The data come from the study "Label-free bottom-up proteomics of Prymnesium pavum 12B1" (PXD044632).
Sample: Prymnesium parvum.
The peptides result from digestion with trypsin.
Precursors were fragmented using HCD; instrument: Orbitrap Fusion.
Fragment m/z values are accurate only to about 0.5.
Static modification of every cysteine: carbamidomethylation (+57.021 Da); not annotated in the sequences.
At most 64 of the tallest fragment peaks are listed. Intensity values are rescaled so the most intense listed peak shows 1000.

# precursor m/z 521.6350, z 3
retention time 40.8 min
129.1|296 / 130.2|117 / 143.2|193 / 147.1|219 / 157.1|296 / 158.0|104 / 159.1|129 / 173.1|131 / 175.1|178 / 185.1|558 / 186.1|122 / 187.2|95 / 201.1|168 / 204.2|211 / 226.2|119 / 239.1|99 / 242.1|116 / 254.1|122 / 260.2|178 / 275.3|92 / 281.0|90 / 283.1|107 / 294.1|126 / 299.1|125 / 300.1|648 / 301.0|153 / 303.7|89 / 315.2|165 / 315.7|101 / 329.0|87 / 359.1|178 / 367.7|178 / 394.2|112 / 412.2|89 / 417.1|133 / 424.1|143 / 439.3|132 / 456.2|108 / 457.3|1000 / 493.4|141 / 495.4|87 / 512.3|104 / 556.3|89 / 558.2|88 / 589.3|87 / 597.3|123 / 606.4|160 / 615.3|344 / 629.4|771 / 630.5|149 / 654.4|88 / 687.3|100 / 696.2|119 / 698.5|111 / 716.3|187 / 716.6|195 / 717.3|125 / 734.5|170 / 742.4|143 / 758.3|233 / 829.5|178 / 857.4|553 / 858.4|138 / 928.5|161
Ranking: {"KQHVLQLTGTPGVGK": "secure"}
Elemental formula: C69H119N21O20 | Calculated mass: 1561.8940 Da | Order not shown by the fragments: K1-H3, L7-T8, G9-T10, P11-V13
Fragment annotation: 147.1: y_1 +K | 204.2: y_2 +G | 457.3: y_5 +PGV | 615.3: y_7 +GT | 829.5: y_9 +LT | 394.2: b_3 +KQH | 493.4: b_4 +V | 606.4: b_5 +L | 303.7: b_5^2 | 734.5: b_6 +Q | 367.7: b_6^2 | 439.3: y_5-H2O | 589.3: b_5-NH3 | 129.1: y_1-H2O or b_2^2